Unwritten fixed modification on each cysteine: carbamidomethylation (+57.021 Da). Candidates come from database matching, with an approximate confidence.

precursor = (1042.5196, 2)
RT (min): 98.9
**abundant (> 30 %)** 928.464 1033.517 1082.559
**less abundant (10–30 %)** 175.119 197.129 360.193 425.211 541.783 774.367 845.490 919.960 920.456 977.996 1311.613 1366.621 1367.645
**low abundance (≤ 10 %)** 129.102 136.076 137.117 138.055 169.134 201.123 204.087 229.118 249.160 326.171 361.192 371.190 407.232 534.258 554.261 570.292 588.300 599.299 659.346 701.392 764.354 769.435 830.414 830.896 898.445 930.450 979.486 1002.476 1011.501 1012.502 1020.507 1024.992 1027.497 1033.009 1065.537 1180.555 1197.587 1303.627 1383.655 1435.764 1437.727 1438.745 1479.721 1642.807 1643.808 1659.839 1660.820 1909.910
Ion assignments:
m/z 1033.517: precursor-H2O++
m/z 928.464: y16++
m/z 1082.559: y9
m/z 541.783: y9++
m/z 977.996: y17++
m/z 175.119: y1
m/z 1366.621: y12-NH3
m/z 360.193: internal-PVY
m/z 425.211: y3
m/z 197.129: internal-VP
m/z 136.076: Y immonium
m/z 169.134: internal-VP-CO
m/z 1002.476: b9
m/z 588.300: b5
m/z 201.123: a2
m/z 599.299: y10++
m/z 701.392: b6
m/z 1383.655: y12
m/z 1479.721: y13-NH3
m/z 1659.839: b15
m/z 1197.587: y10
m/z 326.171: b3
m/z 554.261: y4
m/z 1065.537: y9-NH3
m/z 830.414: b15++
m/z 1643.808: b15-NH3 iso1
m/z 229.118: b2
m/z 1180.555: y10-NH3
m/z 407.232: b4-H2O
m/z 1303.627: b12
m/z 570.292: b5-H2O
m/z 1642.807: b15-NH3
m/z 1909.910: b17
Call: EVPVYIGEDSTIARESYR (0.99)
Intensity explained: 69%
Protein match: Synemin (SYNM, O15061)
Position in protein: 456-473
Precursor neutral mass: 2083.025 Da
Residues the ladder does not order: V4-Y5, G7-E8, S10-I12, A13-R14, S16-Y17

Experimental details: Sample from Homo sapiens. Recorded for this sample: material: prostate tissue, FFPE radical prostatectomy; extract: whole cell protein extract, FASP digest; method: super-SILAC spike-in, SAX fractionation, Q Exactive. Peptides were generated by digestion with trypsin. Fragmentation was done with HCD.